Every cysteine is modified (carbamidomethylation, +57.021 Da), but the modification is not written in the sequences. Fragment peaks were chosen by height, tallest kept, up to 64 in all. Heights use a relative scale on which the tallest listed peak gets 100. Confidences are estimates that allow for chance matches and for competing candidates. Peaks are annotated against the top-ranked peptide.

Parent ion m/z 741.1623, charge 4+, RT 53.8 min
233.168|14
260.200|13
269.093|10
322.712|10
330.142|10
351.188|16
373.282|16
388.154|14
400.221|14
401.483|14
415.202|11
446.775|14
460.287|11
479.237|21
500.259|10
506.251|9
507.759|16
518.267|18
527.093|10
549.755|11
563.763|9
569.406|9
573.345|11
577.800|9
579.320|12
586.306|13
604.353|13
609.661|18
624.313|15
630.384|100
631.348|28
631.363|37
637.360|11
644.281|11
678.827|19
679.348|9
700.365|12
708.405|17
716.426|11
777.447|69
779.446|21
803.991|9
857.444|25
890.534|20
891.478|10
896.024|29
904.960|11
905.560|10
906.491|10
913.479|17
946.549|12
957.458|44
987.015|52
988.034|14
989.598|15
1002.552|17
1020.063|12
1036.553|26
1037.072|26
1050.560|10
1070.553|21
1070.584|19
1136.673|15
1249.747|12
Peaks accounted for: y2 +LK = 260.20, y3 +I = 373.28, y6 +GAE = 630.38, y7 +F = 777.45, y8 +L = 890.53, y9 +V = 989.60, y10 +F = 1136.67, y11 +L = 1249.75, y16²⁺ = 896.02, y17²⁺ +T = 946.55, y17³⁺ = 631.36, b7 = 700.37, b8²⁺ +E = 415.20, b9 +Q = 957.46, b9²⁺ = 479.24, b10 +I = 1070.55, b11²⁺ +T = 586.31, b17²⁺ = 913.48, b18²⁺ +F = 987.02, b19²⁺ +V = 1036.55, b17-NH3²⁺ = 904.96, internal GGSQ = 330.14, internal ITNA = 400.22
Leading candidate: KLGGSQEEQITNAIDKLFVLFGAEILK - 0.99
Formula: C135H221N33O41
Cleavages seen: 13 of 26
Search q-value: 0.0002

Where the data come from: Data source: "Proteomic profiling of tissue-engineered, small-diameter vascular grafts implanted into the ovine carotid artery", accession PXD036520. organism=Ovis aries. Protease for the digest: trypsin. Analysis was carried out on timsTOF Pro.